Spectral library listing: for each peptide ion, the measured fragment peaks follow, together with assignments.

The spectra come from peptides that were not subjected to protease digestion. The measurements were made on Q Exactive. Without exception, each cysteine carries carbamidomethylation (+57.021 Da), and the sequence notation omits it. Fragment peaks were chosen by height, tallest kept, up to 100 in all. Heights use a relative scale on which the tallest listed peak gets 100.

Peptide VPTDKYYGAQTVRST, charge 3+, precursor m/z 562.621
- {141.102, 4}
- {147.076, 6}
- {155.082, 9}
- {167.082, 4}
- {169.097, 5}
- {169.134, 27} (a2+)
- {171.113, 11} (int. PT-CO)
- {175.119, 12}
- {183.113, 11} (int. TV-H2O)
- {185.093, 7}
- {187.107, 4}
- {193.098, 7}
- {197.129, 11} (b2+)
- {199.071, 7}
- {199.108, 19} (int. PT)
- {201.124, 45} (int. TV)
- {203.102, 5}
- {211.144, 5}
- {212.103, 5}
- {226.118, 8}
- {238.118, 6}
- {244.130, 19} (int. DK)
- {250.118, 7}
- {256.092, 5}
- {265.118, 23}
- {288.065, 6}
- {293.113, 6}
- {299.140, 7}
- {311.645, 10}
- {314.135, 10} (int. PTD)
- {337.185, 20} (y6-H2O++)
- {345.176, 8} (int. TDK)
- {357.225, 7} (int. TVR)
- {363.199, 33} (y3+)
- {367.160, 6}
- {370.685, 19}
- {376.167, 9}
- {409.669, 6}
- {414.664, 7}
- {426.201, 6}
- {434.714, 22}
- {442.231, 28} (int. PTDK)
- {457.224, 7}
- {462.268, 58} (y4+)
- {470.873, 6}
- {476.284, 44}
- {477.221, 6}
- {482.199, 6}
- {490.228, 10}
- {490.261, 6}
- {499.258, 7}
- {508.241, 21} (int. TDKY)
- {523.927, 28}
- {529.599, 29} (y14+++)
- {577.310, 8}
- {587.284, 22}
- {605.294, 11} (int. PTDKY)
- {609.330, 8}
- {613.342, 10}
- {627.833, 7}
- {637.333, 20} (y11++)
- {669.858, 7}
- {674.350, 22} (y6-NH3+)
- {677.845, 7}
- {686.339, 11}
- {687.800, 24}
- {691.374, 85} (y6+)
- {694.845, 26} (y12++)
- {698.372, 87}
- {704.858, 8}
- {714.327, 9}
- {719.798, 27}
- {736.858, 11} (y13-NH3++)
- {745.366, 52} (y13++)
- {762.347, 11}
- {762.406, 34} (y7+)
- {768.354, 12} (int. PTDKYY)
- {785.387, 10} (y14-NH3++)
- {793.896, 55} (y14++)
- {802.405, 14} (y8-NH3+)
- {819.433, 100} (y8+)
- {883.466, 8}
- {896.417, 22}
- {965.468, 11} (y9-NH3+)
- {980.516, 21}
- {982.494, 84} (y9+)
- {997.504, 9}
- {1128.534, 8} (y10-NH3+)
- {1145.558, 64} (y10+)
- {1630.574, 9}
Match confidence: 99%